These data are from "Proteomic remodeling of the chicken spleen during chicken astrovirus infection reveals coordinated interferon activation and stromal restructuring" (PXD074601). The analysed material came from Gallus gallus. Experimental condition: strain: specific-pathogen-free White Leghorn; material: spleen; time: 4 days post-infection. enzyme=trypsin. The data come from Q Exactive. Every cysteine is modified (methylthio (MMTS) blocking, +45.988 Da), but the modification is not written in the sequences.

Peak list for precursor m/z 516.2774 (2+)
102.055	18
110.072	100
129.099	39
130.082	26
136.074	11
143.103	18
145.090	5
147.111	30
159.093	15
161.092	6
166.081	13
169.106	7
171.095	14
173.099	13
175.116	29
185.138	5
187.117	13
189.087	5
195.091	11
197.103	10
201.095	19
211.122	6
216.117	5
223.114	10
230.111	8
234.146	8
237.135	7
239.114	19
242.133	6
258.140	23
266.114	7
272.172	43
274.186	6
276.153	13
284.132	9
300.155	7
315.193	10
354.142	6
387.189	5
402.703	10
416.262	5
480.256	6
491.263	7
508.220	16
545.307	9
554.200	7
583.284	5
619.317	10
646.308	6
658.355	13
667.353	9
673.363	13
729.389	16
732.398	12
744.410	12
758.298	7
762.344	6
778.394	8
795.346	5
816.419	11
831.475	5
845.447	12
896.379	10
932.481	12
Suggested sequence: VSTAQEIQR - 90%
Molecular formula: C42H74N14O16 | Matched intensity: 15% | Bonds covered: 8 of 8 | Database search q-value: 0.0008 | Organism: Gallus gallus | Observed mass: 1030.540 Da
Fragment matches: imm E = 102.06, y1 = 175.12, y3 = 416.26, y4 = 545.31, y5 = 673.36, b7 = 729.39, y6 = 744.41, y7 = 845.45, y8 = 932.48